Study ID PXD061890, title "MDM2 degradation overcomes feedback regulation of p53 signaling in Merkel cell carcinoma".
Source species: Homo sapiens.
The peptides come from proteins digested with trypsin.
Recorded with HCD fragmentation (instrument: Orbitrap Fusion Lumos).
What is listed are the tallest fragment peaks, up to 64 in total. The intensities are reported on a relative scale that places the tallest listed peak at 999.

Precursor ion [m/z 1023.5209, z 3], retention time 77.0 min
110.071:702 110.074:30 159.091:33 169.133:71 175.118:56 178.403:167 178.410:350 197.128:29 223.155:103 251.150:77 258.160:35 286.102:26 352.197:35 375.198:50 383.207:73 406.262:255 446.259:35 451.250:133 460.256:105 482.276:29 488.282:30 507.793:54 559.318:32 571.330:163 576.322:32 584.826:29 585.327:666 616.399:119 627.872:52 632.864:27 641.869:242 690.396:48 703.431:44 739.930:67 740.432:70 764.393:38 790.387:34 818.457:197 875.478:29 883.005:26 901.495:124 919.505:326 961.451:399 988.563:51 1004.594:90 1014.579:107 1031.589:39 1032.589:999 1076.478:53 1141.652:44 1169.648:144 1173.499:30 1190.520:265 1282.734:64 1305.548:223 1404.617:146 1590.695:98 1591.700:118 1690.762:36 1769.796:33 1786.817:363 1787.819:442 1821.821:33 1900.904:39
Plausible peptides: {"[TMTpro]-TPLSDTLHLPVWVDNDGNC[Carbamidomethyl]AALAER": "99%"}
PTMs: a TMTpro tag on the N-terminus and carbamidomethylation on C19
Calculated monoisotopic mass: 3067.5358 Da
Error: +1.7 ppm
Backbone bonds with an ion: 20 of 24
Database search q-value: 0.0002
Organism: Homo sapiens
Neutral mass: 3067.541 Da
Residues whose order the peaks leave open: P2-L3, G17-N18, C19-A20, A23-E24
Interpreted peaks:
110.071 702 imm. H
110.074 30 ?
159.091 33 imm. W
169.133 71 PV-CO internal
175.118 56 y1
178.403 167 ?
178.410 350 ?
197.128 29 PV internal
223.155 103 LH-CO internal
251.150 77 LH internal
258.160 35 ?
286.102 26 ?
352.197 35 TLH internal
375.198 50 y3
383.207 73 PVW internal
406.262 255 b1
446.259 35 ?
451.250 133 ?
460.256 105 ?
482.276 29 PVWV internal
488.282 30 y4
507.793 54 ?
559.318 32 y5
571.330 163 ?
576.322 32 b8-H2O(2+)
584.826 29 ?
585.327 666 b8(2+)
616.399 119 b3
627.872 52 ?
632.864 27 b9-H2O(2+)
641.869 242 b9(2+)
690.396 48 b10(2+)
703.431 44 b4
739.930 67 b11(2+)
740.432 70 b11(2+) M+1
764.393 38 ?
790.387 34 y7
818.457 197 b5
875.478 29 ?
883.005 26 ?
901.495 124 b6-H2O
919.505 326 b6
961.451 399 y9
988.563 51 ?
1004.594 90 a7
1014.579 107 b7-H2O
1031.589 39 ?
1032.589 999 b7
1076.478 53 y10
1141.652 44 a8
1169.648 144 b8
1173.499 30 y11-NH3
1190.520 265 y11
1282.734 64 b9
1305.548 223 y12
1404.617 146 y13
1590.695 98 y14
1591.700 118 y14 M+1
1690.762 36 ?
1769.796 33 y16-NH3
1786.817 363 y16
1787.819 442 y16 M+1
1821.821 33 ?
1900.904 39 ?